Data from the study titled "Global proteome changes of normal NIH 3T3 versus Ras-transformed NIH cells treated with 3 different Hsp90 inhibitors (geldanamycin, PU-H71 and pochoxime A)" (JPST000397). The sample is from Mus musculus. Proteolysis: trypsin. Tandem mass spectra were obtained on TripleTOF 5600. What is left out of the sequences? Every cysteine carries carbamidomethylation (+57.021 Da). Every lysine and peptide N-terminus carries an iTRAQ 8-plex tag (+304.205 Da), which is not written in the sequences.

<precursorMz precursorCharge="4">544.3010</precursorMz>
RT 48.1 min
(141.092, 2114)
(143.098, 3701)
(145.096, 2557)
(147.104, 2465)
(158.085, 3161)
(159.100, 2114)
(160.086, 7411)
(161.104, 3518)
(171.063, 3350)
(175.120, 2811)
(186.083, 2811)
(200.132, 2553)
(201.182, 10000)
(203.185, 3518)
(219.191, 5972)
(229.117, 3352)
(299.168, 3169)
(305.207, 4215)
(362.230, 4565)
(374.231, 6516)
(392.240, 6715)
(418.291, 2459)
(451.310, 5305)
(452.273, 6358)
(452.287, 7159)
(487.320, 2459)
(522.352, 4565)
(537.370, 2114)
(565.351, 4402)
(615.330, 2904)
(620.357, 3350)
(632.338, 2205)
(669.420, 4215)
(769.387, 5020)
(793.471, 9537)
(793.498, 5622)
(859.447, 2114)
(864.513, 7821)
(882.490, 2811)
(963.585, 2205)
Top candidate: SIDQFANLVLHQTVER
Estimated confidence: highly likely
Elemental formula: C89[13C]7H156N27[15N]O29 | Precursor error: -2.3 ppm | Explained intensity: 15% | Bond coverage: 6 of 15 | Measured neutral mass: 2173.175 Da | Stretches of unproven order: I2-D3, Q4-V9, Q12-E15
Annotated peaks:
m/z 175.120: y1
m/z 632.338: y5
m/z 769.387: y6
m/z 882.490: y7
m/z 392.240: b1
m/z 620.357: b3
m/z 487.320: b2-H2O